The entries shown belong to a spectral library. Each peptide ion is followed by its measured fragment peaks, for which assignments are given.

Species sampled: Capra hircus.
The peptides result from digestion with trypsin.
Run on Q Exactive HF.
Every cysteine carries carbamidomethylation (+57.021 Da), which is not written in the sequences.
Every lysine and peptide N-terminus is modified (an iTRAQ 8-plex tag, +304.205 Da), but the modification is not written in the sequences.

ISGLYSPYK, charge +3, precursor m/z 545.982
1) 110.07 4%
2) 129.10 4%
3) 130.09 3%
4) 136.08 100% [imm. Y]
5) 139.09 3%
6) 141.09 10%
7) 141.10 3%
8) 143.10 4%
9) 145.10 8%
10) 147.11 16%
11) 149.12 4%
12) 153.11 6%
13) 157.10 10% [internal SP-CO]
14) 159.10 4%
15) 163.11 3%
16) 164.08 2%
17) 167.08 3% [internal SP-H2O]
18) 185.09 4% [internal SP]
19) 201.18 17%
20) 203.18 15%
21) 205.19 6%
22) 213.12 2%
23) 215.12 2%
24) 219.19 15%
25) 221.19 14%
26) 223.11 3% [internal YS-CO]
27) 223.20 4%
28) 233.13 17%
29) 249.17 2%
30) 251.10 2% [internal YS]
31) 261.13 2%
32) 272.67 4%
33) 277.17 4%
34) 304.22 2%
35) 305.21 16% [tag ion]
36) 347.14 2%
37) 356.22 10% [y3++]
38) 376.24 2%
39) 390.30 5% [a1+]
40) 418.29 29% [b1+]
41) 451.31 43% [y1+]
42) 461.30 4%
43) 487.31 4% [b2-H2O+]
44) 491.26 3%
45) 505.33 7% [b2+]
46) 525.82 2%
47) 526.32 7%
48) 544.33 11% [b3-H2O+]
49) 561.35 2%
50) 562.35 48% [b3+]
51) 564.40 4%
52) 575.85 3%
53) 580.36 2%
54) 592.32 2%
55) 614.38 25% [y2+]
56) 620.30 5%
57) 647.44 19% [a4+]
58) 675.43 32% [b4+]
59) 707.35 4%
60) 711.43 14% [y3+]
61) 798.46 3% [y4+]
62) 810.50 2% [a5+]
63) 838.49 5% [b5+]
64) 908.52 2%
Certainty: 90%